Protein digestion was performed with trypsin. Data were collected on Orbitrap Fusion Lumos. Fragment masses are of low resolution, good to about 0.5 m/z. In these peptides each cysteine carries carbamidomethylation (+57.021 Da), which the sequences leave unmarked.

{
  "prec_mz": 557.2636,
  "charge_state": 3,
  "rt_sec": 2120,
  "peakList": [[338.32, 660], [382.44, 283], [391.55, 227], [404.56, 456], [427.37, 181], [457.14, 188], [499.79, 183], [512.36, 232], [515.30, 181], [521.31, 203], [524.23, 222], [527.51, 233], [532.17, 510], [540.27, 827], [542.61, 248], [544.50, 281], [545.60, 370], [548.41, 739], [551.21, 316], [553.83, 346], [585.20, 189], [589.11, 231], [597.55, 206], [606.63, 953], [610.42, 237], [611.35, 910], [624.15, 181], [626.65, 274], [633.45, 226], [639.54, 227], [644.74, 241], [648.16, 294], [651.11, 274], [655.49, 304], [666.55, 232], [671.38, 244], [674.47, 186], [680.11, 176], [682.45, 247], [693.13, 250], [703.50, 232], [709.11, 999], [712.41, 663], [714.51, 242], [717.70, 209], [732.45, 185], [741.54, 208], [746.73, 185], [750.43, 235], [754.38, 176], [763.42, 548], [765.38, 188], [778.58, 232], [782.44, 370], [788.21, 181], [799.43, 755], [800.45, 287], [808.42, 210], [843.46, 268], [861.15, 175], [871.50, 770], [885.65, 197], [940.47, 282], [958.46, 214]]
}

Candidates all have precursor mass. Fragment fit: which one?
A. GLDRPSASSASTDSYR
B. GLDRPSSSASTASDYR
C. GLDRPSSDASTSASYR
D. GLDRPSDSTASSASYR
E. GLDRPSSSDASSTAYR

Choice B (GLDRPSSSASTASDYR).

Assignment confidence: confident, 99%
Identified fragments: 338.32 [y2] | 521.31 [b5-H2O or b11-H2O^2+] | 540.27 [y4] | 611.35 [y5] | 693.13 [y13^2+] | 712.41 [y6] | 750.43 [y14^2+] | 782.44 [y7-NH3 or b8-H2O] | 799.43 [y7] | 871.50 [b9] | 940.47 [b10-H2O or y9-NH3] | 958.46 [b10]